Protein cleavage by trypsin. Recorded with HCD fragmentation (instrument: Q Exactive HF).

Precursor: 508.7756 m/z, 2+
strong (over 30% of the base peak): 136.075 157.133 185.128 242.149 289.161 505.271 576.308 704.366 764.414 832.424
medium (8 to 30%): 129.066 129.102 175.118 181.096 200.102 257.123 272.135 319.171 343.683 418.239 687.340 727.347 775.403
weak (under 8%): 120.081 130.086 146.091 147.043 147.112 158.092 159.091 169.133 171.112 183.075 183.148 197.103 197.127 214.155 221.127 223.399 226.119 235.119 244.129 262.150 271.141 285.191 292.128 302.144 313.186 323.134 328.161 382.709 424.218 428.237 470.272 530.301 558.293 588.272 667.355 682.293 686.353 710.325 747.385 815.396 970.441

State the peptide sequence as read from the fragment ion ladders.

In neutral form, the 2+ precursor at m/z 508.7756 has a mass of 1015.537 Da.

y series, read from the C-terminus, beginning at water plus a proton (19.018):
y1 175.118: +156.100 = R
y2 262.150: +87.032 = S
y3 319.171: +57.021 = G
y4 418.239: +99.068 = V
y5 505.271: +87.032 = S
y6 576.308: +71.037 = A
y7 704.366: +128.058 = Q
y8 775.403: +71.037 = A
y9 832.424: +57.021 = G
What remains between the final y ion and the whole peptide (MH+)? 184.12 = a gap that may be A + L/I (this step gives no order)

b series, reading in from the N-terminus, initial value a proton (1.007):
b2 185.128: +184.121 = a gap that may be A + L/I (this step gives no order)
b3 242.149: +57.021 = G
b4 313.186: +71.037 = A

Sequence with mass gaps: <gap 184.121>GAQASVGSR.

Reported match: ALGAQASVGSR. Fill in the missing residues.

Gap 184.121 -> AL (184.121)
Calculated mass 1015.541 Da; observed 1015.537 Da.

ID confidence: 99%
Explained peaks: y9 at 832.424; a2 at 157.133; y6 at 576.308; b3 at 242.149; y5 at 505.271; y7 at 704.366; b2 at 185.128; y1 at 175.118; y3 at 319.171; y8 at 775.403; GAQ internal at 257.123; y7-NH3 at 687.340; AQ internal at 200.102; GA internal at 129.066; y4 at 418.239; y7-H2O^2 at 343.683; y1-NH3 at 158.092; y9-NH3 at 815.396; b4 at 313.186; y3-NH3 at 302.144; SVG-H2O internal at 226.119; a4 at 285.191; y7-H2O at 686.353; GAQA internal at 328.161; LG internal at 171.112; SVG internal at 244.129; a3 at 214.155; y6-H2O at 558.293; b5-NH3 at 424.218; AQA internal at 271.141; y2 at 262.150